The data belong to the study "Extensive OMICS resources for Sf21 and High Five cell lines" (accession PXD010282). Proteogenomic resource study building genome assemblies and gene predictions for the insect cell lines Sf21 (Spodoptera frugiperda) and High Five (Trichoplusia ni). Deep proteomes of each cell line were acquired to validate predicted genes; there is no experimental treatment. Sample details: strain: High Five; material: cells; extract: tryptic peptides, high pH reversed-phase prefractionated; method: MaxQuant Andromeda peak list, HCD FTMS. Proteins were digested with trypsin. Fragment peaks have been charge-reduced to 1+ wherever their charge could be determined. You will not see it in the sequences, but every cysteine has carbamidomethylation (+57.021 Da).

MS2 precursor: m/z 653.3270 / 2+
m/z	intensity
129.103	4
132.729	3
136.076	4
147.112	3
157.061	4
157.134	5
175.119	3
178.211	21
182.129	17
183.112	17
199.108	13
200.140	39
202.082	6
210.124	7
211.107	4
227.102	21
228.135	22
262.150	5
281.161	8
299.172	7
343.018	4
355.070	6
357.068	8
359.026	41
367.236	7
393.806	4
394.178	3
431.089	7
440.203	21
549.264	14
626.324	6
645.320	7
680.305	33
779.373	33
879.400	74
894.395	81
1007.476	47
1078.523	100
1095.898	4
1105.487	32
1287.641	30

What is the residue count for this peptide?
12 residues.

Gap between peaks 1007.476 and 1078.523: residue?
The residue matching the gap of 71.047 is alanine (A), residue mass 71.037.

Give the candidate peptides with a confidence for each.
QVAIDVMTGESR, 99%

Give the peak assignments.
* 175.119 = y1
* 200.140 = a2
* 210.124 = b2-H2O
* 211.107 = b2-NH3
* 228.135 = b2
* 262.150 = y2
* 281.161 = b3-H2O
* 299.172 = b3
* 549.264 = y5
* 680.305 = y6
* 779.373 = y7
* 894.395 = y8
* 1007.476 = y9
* 1078.523 = y10

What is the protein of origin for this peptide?
Phosphatidylinositide phosphatase SAC2 isoform X1 (LOC118270266, A0A9R0DV96, Spodoptera frugiperda), residues 611 to 622; it is shared, with other genes numbering 3.

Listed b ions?
b2 and b3.

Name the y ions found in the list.
y1, y2, y5, y6, y7, y8, y9 and y10.